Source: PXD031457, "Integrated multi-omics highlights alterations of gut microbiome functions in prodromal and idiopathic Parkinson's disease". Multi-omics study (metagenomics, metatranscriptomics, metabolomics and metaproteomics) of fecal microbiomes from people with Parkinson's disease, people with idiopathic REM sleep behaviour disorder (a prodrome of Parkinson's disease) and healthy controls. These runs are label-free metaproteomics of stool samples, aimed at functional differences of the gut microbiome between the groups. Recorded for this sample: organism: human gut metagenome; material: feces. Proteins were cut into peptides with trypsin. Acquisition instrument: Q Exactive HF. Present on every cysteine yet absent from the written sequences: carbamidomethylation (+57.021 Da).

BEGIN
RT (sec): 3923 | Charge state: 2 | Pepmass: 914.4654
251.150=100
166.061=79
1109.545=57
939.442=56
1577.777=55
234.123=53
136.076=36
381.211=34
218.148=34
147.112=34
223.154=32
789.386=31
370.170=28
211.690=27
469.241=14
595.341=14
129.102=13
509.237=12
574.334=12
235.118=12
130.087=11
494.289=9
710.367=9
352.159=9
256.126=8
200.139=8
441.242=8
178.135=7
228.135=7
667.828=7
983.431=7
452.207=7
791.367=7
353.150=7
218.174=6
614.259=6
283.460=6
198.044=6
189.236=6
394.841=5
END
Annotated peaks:
| m/z | ion |
|---|---|
| 147.112 | y1 +K |
| 218.148 | y2 +A |
| 381.211 | y3 +Y |
| 494.289 | y4 +L |
| 595.341 | y5 +T |
| 710.367 | y6 +D |
| 939.442 | y9 +GGD |
| 1109.545 | y11 +GI |
| 1577.777 | y16 |
| 789.386 | y16²⁺ |
| 251.150 | b2 +IH |
| 667.828 | b14²⁺ |
| 129.102 | y1-H2O |
| 130.087 | y1-NH3 |
| 200.139 | y2-H2O |
| 223.154 | a2 |
| 228.135 | internal-GIG |
| 235.118 | internal-HP |
| 256.126 | internal-PGT |
| 370.170 | internal-PGTN |
| 469.241 | internal-PGTNV |
| 136.076 | imm. Y |
Possible identities:
* IHPGTNVGIGGDDTLYAK | 99%
Elemental formula: C80H126N22O27; Calculated monoisotopic mass: 1826.9163 Da; Cleavages seen: 9 of 17; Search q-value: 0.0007; Order not fixed by the main ion series: I1-H2, P3-V7, G8-I9, G10-D12